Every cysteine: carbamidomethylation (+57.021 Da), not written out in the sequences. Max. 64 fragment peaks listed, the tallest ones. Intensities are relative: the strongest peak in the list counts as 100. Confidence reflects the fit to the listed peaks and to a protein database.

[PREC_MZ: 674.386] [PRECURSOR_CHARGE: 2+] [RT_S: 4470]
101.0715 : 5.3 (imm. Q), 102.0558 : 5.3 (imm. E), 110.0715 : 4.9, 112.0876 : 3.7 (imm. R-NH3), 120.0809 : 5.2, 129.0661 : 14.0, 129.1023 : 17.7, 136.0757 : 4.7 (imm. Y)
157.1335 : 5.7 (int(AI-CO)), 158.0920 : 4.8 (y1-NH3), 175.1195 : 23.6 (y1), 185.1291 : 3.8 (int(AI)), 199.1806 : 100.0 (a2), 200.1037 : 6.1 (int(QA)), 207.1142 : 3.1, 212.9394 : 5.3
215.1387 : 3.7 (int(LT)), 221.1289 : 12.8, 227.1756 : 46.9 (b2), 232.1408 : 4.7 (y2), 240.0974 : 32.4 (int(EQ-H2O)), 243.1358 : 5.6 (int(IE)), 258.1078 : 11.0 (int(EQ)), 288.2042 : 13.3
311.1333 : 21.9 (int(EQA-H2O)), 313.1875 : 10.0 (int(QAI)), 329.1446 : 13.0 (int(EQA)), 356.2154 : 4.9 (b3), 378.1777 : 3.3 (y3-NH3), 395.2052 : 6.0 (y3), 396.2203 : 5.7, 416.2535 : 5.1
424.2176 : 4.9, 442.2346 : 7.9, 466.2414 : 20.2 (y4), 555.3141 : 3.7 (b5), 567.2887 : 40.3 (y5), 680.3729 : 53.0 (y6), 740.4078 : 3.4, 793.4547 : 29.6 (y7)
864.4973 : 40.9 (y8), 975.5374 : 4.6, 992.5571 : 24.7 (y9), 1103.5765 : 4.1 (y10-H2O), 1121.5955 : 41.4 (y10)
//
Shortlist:
1. IIEQAILTAYGR | confident
Modifications: none
Matched intensity: 84%
Cleavages seen: 10 of 11
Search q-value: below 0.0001

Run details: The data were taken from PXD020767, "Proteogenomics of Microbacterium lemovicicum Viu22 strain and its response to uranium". The origin of the sample is Microbacterium sp. LEw-1055. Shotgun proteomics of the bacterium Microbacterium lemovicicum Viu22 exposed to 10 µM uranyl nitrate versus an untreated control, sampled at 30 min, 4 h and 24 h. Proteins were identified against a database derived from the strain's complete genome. Sample details: strain: Viu22. Digestion: trypsin. Data were collected on Q Exactive HF.